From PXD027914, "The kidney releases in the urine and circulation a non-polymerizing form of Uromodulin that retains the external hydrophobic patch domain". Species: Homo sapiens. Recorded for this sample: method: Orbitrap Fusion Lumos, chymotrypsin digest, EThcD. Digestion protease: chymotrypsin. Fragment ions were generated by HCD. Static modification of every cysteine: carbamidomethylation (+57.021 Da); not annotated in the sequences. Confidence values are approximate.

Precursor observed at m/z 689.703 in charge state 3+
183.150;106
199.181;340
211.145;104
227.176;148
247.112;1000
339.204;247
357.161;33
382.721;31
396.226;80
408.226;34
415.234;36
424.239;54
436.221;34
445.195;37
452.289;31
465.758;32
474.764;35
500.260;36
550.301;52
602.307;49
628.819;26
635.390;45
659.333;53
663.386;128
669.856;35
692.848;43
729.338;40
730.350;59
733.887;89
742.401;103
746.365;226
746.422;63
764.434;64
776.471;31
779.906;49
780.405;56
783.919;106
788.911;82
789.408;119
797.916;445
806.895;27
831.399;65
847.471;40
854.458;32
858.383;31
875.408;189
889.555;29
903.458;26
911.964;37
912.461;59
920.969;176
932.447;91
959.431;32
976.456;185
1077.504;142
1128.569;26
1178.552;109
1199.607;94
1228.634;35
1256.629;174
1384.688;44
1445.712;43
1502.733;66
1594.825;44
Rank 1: IIPLQGPGLTTTESRQQPM - very strong
Mods: none | Elemental formula: C89H151N25O29S | Monoisotopic mass: 2066.0830 Da | Bond coverage: 11 of 18 | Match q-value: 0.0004 | Protein match: Lysosomal alpha-glucosidase (GAA, P10253) | Measured neutral mass: 2066.087 Da
Interpreted peaks:
m/z 247.11: y2
m/z 199.18: a2
m/z 339.20: PLQ internal
m/z 746.37: y6
m/z 875.41: y7
m/z 976.46: y8
m/z 920.97: y17²⁺
m/z 227.18: b2
m/z 1077.50: y9
m/z 1178.55: y10
m/z 183.15: IP-CO internal
m/z 211.15: IP internal
m/z 396.23: PLQG internal
m/z 1502.73: y14
m/z 912.46: y17-NH3²⁺
m/z 659.33: y5
m/z 550.30: PLQGPG internal
m/z 1445.71: y13
m/z 729.34: y6-NH3
m/z 911.96: y17-H2O²⁺
m/z 500.26: SRQQ internal
m/z 357.16: y3-H2O
m/z 959.43: y8-NH3
m/z 452.29: IPLQ internal
m/z 858.38: y7-NH3
m/z 776.47: b8
m/z 889.56: b9
m/z 806.90: y15-H2O²⁺